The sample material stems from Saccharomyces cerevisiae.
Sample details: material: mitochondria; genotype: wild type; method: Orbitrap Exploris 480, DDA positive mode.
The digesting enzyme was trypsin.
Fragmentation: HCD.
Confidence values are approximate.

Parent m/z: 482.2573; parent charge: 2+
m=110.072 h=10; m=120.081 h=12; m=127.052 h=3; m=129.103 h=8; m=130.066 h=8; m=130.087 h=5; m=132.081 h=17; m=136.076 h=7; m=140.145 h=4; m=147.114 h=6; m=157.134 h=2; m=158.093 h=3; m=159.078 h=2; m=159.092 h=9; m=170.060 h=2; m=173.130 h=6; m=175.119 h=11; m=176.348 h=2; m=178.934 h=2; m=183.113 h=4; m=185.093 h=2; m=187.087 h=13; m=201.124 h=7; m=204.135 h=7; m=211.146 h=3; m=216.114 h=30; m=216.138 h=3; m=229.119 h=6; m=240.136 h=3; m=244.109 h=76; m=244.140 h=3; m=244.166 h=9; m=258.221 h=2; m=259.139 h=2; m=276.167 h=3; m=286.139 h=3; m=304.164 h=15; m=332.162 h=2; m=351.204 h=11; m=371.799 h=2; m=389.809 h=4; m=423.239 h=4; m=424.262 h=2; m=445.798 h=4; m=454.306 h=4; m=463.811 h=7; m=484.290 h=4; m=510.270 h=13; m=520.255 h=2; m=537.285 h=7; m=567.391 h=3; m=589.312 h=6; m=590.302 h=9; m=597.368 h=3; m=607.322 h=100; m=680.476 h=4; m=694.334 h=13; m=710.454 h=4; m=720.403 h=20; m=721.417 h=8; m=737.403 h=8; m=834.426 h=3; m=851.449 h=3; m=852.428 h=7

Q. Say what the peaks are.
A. {"175.119": "y1 +R", "276.167": "y2 +T", "423.239": "y3 +F", "510.270": "y4 +S", "607.322": "y5 +P", "304.164": "y5 2+", "720.403": "y6 +L", "244.109": "b2 +GW", "158.093": "y1-NH3", "259.139": "y2-NH3", "589.312": "y5-H2O", "590.302": "y5-NH3", "216.114": "a2", "185.093": "internal PS", "211.146": "internal LP", "332.162": "internal PSF", "120.081": "imm. F", "159.092": "imm. W"}

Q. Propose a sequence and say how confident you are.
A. GWLPSFTR, firm, 99%

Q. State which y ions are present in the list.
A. y1, y2, y3, y4, y5 and y6.

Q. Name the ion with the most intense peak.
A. The signal at m/z 607.322 corresponds to y5, namely the last 5 residues (PSFTR), charge 1+.

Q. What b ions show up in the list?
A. b2.